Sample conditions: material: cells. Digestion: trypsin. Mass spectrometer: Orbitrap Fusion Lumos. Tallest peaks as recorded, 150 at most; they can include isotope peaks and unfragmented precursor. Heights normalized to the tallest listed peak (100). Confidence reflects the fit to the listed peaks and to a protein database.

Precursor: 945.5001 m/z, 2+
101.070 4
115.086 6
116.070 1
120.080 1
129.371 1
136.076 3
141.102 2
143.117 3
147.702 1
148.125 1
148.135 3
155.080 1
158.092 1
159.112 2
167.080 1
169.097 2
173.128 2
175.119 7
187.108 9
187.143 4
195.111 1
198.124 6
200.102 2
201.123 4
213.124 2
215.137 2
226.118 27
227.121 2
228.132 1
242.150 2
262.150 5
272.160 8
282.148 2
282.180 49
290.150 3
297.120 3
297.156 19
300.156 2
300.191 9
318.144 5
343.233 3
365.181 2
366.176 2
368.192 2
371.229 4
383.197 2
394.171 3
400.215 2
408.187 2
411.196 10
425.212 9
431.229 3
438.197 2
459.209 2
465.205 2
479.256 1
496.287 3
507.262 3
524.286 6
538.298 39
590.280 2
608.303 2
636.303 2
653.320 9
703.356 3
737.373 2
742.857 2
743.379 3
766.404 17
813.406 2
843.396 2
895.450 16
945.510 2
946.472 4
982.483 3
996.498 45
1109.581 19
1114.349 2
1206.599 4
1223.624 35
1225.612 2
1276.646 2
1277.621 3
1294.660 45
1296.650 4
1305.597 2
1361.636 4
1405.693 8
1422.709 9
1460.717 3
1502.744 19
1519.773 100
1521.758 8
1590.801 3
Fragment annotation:
y1: 175.12
y2: 262.15
y3: 425.21
y4: 538.30
y5: 653.32
y6: 766.40
y7: 895.45
y8: 996.50
y9: 1109.58
y10: 1223.62
y11: 1294.66
y12: 1422.71
y13: 1519.77
y14: 1590.80
b2: 187.11
b3: 300.19
b4: 371.23
y1-17: 158.09
y3-17: 408.19
y5-17: 636.30
y10-17: 1206.60
y11-18: 1276.65
y12-17: 1405.69
y12-17^2: 703.36
y13-17: 1502.74
b2-18: 169.10
b3-18: 282.18
a2: 159.11
a4: 343.23
int. SL-28: 173.13
int. LT-28: 187.14
int. PQ-28: 198.12
int. QA: 200.10
int. SL: 201.12
int. LT: 215.14
int. PQ: 226.12
int. NL: 228.13
int. SLA: 272.16
int. APQ: 297.16
int. APQA: 368.19
int. ANLT: 400.22
int. PQAN: 411.20
int. TELD: 459.21
imm Q: 101.07
imm Y: 136.08
int. PQ 13C: 227.12
Potential peptides:
1. VSLAPQANLTELDIYSR: 99%
Order not fixed by the main ion series: V1-S2